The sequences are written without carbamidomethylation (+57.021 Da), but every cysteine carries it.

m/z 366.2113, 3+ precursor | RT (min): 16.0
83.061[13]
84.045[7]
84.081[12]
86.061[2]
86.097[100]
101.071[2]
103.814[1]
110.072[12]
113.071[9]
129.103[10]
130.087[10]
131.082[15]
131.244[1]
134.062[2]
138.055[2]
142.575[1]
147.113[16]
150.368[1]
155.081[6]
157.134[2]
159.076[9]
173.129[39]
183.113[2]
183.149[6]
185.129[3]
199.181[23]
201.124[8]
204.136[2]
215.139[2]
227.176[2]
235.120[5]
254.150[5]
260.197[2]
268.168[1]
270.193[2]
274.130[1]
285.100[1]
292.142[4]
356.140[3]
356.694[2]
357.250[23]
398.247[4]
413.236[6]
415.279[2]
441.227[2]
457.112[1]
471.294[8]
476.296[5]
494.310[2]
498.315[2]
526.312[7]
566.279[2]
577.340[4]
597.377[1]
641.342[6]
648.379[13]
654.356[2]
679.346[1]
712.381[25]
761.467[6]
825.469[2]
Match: ASLIAM[Oxidation]HPIK [0.99]
PTMs: oxidation on M6; Molecular formula: C49H85N13O13S; Theoretical neutral mass: 1095.6111 Da; Share of listed intensity explained: 78%; Backbone bonds with an ion: 8 of 9; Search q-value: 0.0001; Order taken from the database: A1-S2
Assignments:
83.061[13] "n/a"
84.045[7] "n/a"
84.081[12] "imm(K-NH3)"
86.061[2] "n/a"
86.097[100] "imm(L/I)"
101.071[2] "n/a"
103.814[1] "n/a"
110.072[12] "imm(H)"
113.071[9] "n/a"
129.103[10] "y1-H2O"
130.087[10] "y1-NH3"
131.082[15] "a2"
131.244[1] "n/a"
134.062[2] "n/a"
138.055[2] "n/a"
142.575[1] "n/a"
147.113[16] "y1"
150.368[1] "n/a"
155.081[6] "n/a"
157.134[2] "internal IA-CO"
159.076[9] "b2"
173.129[39] "internal SL-CO"
183.113[2] "internal SL-H2O"
183.149[6] "n/a"
185.129[3] "internal IA"
199.181[23] "internal LI-CO"
201.124[8] "internal SL"
204.136[2] "n/a"
215.139[2] "n/a"
227.176[2] "internal LI"
235.120[5] "internal HP"
254.150[5] "b3-H2O"
260.197[2] "y2"
268.168[1] "n/a"
270.193[2] "n/a"
274.130[1] "n/a"
285.100[1] "internal M[Oxidation]H"
292.142[4] "n/a"
356.140[3] "internal AM[Oxidation]H"
356.694[2] "y6(2+)"
357.250[23] "y3"
398.247[4] "n/a"
413.236[6] "y7(2+)"
415.279[2] "n/a"
441.227[2] "n/a"
457.112[1] "n/a"
471.294[8] "n/a"
476.296[5] "y4-H2O"
494.310[2] "y4"
498.315[2] "n/a"
526.312[7] "n/a"
566.279[2] "n/a"
577.340[4] "n/a"
597.377[1] "n/a"
641.342[6] "y5"
648.379[13] "y6-CH4SO"
654.356[2] "n/a"
679.346[1] "n/a"
712.381[25] "y6"
761.467[6] "y7-CH4SO"
825.469[2] "y7"

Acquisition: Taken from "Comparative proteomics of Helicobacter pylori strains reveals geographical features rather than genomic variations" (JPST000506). Experimental condition: organism: Helicobacter pylori. Digest: trypsin.